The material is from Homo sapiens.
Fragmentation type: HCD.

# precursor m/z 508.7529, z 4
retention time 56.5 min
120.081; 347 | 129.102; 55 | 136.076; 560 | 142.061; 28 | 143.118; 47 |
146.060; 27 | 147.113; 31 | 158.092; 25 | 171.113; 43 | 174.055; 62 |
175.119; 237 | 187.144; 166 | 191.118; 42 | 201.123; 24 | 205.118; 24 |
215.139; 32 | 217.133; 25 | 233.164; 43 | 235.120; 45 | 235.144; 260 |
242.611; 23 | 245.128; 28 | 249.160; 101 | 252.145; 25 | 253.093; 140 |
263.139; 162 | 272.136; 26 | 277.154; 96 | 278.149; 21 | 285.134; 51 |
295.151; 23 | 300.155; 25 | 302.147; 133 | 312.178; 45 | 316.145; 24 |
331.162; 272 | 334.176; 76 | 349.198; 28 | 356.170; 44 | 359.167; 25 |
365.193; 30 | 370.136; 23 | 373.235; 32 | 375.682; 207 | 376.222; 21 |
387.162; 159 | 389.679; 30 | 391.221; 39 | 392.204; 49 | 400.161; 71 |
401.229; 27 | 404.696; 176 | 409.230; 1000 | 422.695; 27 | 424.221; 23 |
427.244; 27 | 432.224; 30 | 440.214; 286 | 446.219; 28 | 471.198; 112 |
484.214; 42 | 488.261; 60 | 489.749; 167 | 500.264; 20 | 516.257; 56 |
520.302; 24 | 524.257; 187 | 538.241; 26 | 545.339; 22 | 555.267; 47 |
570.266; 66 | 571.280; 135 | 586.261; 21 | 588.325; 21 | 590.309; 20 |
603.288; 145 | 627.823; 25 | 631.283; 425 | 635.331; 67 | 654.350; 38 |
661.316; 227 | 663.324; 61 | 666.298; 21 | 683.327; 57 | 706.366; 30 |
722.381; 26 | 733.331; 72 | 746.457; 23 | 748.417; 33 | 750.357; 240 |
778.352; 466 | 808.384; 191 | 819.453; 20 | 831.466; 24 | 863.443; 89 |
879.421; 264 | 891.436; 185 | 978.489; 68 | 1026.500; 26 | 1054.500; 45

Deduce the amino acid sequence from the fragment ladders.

The precursor at m/z 508.7529 with charge 4+ has a neutral mass of 2030.982 Da.

y series read C-terminus first; origin at water plus a proton (19.018):
y1 175.119: +156.101 = R
y2 312.178: +137.059 = H
y3 409.230: +97.052 = P
y4 524.257: +115.027 = D
y5 661.316: +137.059 = H
y6 808.384: +147.068 = F
y7 879.421: +71.037 = A
y8 978.489: +99.068 = V
Remaining mass between the last y ion and MH+: 1053.50 = a gap, left open

From a start of one proton (1.007), the b ions read from the N-terminal end:
b? 387.162: +386.155 = a gap, left open
b? 484.214: +97.052 = P
b? 631.283: +147.069 = F
b? 778.352: +147.069 = F
b? 891.436: +113.084 = L/I
b? 1054.500: +163.064 = Y

Sequence with mass gaps: [386.155]PFFLYVAFHDPHR. L is written for L/I.

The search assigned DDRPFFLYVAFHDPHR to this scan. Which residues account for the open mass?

Gap 386.155 -> DDR (386.155)
Total: 2030.975 Da calculated, 2030.982 Da from the precursor.

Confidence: 99%
Annotation: 120.08: immonium F, 136.08: immonium Y, 143.12: VA-CO internal, 158.09: y1-NH3+, 171.11: VA internal, 175.12: y1+, 205.12: y3++, 217.13: PF-CO internal, 235.12: PH internal, 235.14: YV-CO internal, 242.61: b4++, 245.13: PF internal, 249.16: LY-CO internal, 253.09: HD internal, 263.14: YV internal, 272.14: DR internal, 277.15: LY internal, 285.13: FH internal, 295.15: y2-NH3+, 312.18: y2+, 316.15: b5++, 331.16: y5++, 334.18: YVA internal, 356.17: AFH internal, 359.17: a3+, 370.14: b3-NH3+, 376.22: LYV internal, 387.16: b3+, 389.68: b6++, 391.22: y3-H2O+, 392.20: y3-NH3+, 400.16: FHD internal, 401.23: RPF internal, 404.70: y6++, 409.23: y3+, 424.22: FLY internal, 440.21: y7++, 446.22: b7++, 471.20: AFHD internal, 484.21: b4+, 489.75: y8++, 516.26: DRPF internal, 524.26: y4+, 571.28: y9++, 603.29: a5+, 627.82: y10++, 631.28: b5+, 661.32: y5+, 750.36: a6+, 778.35: b6+, 808.38: y6+, 863.44: a7+, 879.42: y7+, 891.44: b7+, 978.49: y8+, 1026.50: a8+, 1054.50: b8+